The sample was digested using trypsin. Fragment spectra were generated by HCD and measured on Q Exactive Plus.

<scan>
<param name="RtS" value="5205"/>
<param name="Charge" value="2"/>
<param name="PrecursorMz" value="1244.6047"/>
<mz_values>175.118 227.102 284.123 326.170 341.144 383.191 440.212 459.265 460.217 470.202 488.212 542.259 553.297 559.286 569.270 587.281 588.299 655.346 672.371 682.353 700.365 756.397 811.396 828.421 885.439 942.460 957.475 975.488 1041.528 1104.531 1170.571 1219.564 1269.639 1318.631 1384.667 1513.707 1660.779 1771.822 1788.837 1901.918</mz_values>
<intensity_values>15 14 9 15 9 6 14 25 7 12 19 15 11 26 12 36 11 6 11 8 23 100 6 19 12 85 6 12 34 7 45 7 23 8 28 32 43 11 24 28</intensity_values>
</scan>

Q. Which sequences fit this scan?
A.
1. FGGPEVLQFEDVEVGEPAEGQVR (99%)

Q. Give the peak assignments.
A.
175.118 y1
459.265 y4
756.397 y7
885.439 y8
942.460 y9
1041.528 y10
1170.571 y11
1269.639 y12
1384.667 y13
1513.707 y14
1660.779 y15
1788.837 y16
1901.918 y17
488.212 b5
587.281 b6
700.365 b7
828.421 b8
975.488 b9
1104.531 b10
1219.564 b11
1318.631 b12
1771.822 y16-NH3
470.202 b5-H2O
569.270 b6-H2O
682.353 b7-H2O
811.396 b8-NH3
957.475 b9-H2O
460.217 a5
559.286 a6
672.371 a7
227.102 int. PE
284.123 int. GPE
326.170 int. PEV
341.144 int. GGPE
383.191 int. GPEV